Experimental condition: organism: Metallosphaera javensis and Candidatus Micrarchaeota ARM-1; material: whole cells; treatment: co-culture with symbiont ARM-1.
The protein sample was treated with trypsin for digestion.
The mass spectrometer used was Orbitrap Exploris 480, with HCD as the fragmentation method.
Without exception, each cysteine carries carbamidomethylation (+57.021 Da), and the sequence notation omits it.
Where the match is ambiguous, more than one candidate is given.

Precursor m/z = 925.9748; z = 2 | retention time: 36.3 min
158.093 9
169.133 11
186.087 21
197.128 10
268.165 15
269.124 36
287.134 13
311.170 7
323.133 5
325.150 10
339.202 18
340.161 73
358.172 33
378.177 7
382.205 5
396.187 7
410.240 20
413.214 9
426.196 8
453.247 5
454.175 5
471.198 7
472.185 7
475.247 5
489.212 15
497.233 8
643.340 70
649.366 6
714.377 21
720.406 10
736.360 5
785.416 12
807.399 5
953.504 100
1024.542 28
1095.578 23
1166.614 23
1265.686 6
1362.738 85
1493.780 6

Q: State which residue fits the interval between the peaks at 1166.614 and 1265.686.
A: The match is valine (V): gap 99.072, residue mass 99.068.

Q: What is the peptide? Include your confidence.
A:
  NATAMPVAAAPAAAPAQEAK (99%)

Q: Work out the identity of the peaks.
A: 953.504 y10, 1362.738 y15, 340.161 b4-H2O, 643.340 y6, 269.124 b3-H2O, 358.172 b4, 1024.542 y11, 1166.614 y13, 1095.578 y12, 186.087 b2, 714.377 y7, 410.240 int PVAAA, 339.202 int PVAA, 489.212 b5, 268.165 int PVA, 287.134 b3, 785.416 y8, 169.133 int PV-CO, 197.128 int PV, 158.093 a2, 497.233 int PAQEA, 426.196 int PAQE, 311.170 int AAAP, 472.185 b5-NH3, 471.198 b5-H2O, 1265.686 y14, 1493.780 y16, 475.247 y4

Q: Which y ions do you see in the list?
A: y4, y6, y7, y8, y10, y11, y12, y13, y14, y15 and y16.